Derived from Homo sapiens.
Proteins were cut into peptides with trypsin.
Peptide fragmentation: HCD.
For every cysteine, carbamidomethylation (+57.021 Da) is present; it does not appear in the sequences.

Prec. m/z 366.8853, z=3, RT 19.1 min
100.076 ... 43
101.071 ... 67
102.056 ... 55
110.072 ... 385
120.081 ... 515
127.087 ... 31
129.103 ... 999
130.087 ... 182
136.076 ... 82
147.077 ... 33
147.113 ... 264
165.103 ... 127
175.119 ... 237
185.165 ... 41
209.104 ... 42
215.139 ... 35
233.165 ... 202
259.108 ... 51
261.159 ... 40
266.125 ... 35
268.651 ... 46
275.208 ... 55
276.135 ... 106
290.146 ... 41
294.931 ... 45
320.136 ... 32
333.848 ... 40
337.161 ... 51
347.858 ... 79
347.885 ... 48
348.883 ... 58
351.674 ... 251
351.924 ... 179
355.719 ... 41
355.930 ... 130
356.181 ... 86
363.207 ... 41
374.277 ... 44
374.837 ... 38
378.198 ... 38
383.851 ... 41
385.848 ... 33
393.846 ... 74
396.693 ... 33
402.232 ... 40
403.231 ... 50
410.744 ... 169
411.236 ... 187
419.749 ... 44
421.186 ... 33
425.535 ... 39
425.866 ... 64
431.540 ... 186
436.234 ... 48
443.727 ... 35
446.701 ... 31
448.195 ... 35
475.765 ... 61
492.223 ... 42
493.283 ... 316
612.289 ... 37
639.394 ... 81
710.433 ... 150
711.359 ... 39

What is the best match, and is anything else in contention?
LFQAHQVKK
Posterior probability: 0.99

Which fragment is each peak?
y(1)-H2O: 129.103
imm. F: 120.081
imm. H: 110.072
y(8)^2+: 493.283
y(1): 147.113
a(2): 233.165
y(7)-NH3^2+: 411.236
y(1)-NH3: 130.087
y(6): 710.433
y(5): 639.394
imm. Q: 101.071
y(2): 275.208
int(QAH): 337.161
int(AHQV): 436.234
y(7)^2+: 419.749
y(3): 374.277
y(6)^2+: 355.719
b(2): 261.159